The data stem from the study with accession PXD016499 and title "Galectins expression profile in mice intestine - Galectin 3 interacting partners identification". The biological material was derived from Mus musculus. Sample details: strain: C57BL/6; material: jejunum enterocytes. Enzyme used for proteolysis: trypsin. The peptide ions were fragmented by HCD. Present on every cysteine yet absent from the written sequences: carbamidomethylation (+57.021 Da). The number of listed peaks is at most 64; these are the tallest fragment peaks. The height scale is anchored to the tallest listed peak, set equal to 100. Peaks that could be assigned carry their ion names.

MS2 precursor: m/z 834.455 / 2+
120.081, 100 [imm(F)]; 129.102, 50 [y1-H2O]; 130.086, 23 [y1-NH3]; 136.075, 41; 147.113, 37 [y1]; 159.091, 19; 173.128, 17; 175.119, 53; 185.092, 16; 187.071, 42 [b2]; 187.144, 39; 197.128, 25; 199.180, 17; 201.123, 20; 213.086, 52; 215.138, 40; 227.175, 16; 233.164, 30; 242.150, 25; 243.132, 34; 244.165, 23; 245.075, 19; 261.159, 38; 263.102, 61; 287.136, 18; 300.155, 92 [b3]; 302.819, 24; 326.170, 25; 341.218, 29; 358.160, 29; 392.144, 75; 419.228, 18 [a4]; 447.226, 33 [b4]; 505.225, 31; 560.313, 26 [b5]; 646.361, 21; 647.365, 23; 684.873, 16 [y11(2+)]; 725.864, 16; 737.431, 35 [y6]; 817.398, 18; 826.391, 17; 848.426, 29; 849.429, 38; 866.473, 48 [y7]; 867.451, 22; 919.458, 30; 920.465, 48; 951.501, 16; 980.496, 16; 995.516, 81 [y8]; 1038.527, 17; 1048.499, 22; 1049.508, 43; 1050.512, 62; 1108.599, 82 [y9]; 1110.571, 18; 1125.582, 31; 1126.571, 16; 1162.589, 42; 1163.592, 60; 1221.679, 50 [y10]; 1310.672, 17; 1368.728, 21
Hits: {"GELFLLEESSIFRK": "99%"}
Modified residues: none
Molecular formula: C77H122N18O23
Calculated monoisotopic mass: 1666.8930 Da
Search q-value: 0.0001
Taxon: Mus musculus
Residues whose order the peaks leave open: G1-E2, S9-R13